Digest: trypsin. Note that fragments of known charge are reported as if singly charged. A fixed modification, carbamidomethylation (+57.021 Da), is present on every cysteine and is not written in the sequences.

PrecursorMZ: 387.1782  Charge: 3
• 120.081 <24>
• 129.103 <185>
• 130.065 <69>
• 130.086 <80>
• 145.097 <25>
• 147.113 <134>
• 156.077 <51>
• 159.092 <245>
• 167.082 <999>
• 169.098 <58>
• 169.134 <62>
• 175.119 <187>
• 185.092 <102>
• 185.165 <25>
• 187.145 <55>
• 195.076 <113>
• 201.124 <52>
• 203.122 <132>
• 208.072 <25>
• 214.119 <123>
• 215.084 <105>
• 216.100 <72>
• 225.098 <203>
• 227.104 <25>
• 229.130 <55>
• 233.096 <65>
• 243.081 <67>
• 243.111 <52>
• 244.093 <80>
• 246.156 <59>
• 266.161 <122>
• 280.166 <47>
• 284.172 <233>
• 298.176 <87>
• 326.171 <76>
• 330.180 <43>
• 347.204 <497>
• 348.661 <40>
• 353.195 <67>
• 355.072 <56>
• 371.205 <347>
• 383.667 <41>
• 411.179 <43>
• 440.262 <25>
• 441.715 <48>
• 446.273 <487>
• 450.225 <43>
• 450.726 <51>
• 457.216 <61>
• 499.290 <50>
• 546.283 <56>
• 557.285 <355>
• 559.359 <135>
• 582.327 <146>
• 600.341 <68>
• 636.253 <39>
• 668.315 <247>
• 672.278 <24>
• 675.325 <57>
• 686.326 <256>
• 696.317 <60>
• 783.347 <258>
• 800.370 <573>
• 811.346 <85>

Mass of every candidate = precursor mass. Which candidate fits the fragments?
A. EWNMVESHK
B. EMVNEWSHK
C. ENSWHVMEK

EMVNEWSHK, choice B. Matching the b and y ions to the spectrum gives 3 for A, 7 for B and 2 for C.

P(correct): 0.99
Ion assignments: 800.37: y6 | 557.29: y4 | 371.21: y3 | 783.35: y6-NH3 | 686.33: y5 | 668.32: y5-H2O | 159.09: Imm-W | 284.17: y2 | 129.10: y1-H2O | 147.11: y1 | 266.16: y2-H2O | 130.09: y1-NH3 | 353.20: y3-H2O | 243.08: b2-H2O | 233.10: a2 | 441.72: y7-NH3^2 | 450.23: y7^2 | 411.18: internal-WSH